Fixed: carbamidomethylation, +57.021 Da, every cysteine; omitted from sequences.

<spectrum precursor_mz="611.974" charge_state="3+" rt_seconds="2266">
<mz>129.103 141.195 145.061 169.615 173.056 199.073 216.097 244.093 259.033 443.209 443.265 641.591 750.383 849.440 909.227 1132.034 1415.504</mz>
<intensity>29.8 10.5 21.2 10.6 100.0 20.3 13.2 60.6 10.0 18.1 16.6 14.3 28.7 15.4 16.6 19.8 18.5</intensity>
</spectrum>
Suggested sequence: DGAINTEGLNVSKEQMK
Probability correct: 0.90
Mods: none; Molecular formula: C75H128N22O29S; Share of listed intensity explained: 63%; Bond coverage: 4 of 16; Source protein: Phosphoenolpyruvate carboxykinase [GTP] (pckG, A0AA87NJW4); Residues: 545-561
Marked peaks:
129.103 y1-H2O
145.061 a2
173.056 b2
216.097 a3
244.093 b3
750.383 y6
849.440 y7

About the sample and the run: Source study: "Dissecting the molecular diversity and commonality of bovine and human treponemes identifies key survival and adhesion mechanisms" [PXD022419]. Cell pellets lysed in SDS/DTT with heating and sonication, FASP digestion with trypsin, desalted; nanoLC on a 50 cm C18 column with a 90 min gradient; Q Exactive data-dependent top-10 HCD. The sample: material: cell pellet. Digest: trypsin. Recorded on Q Exactive.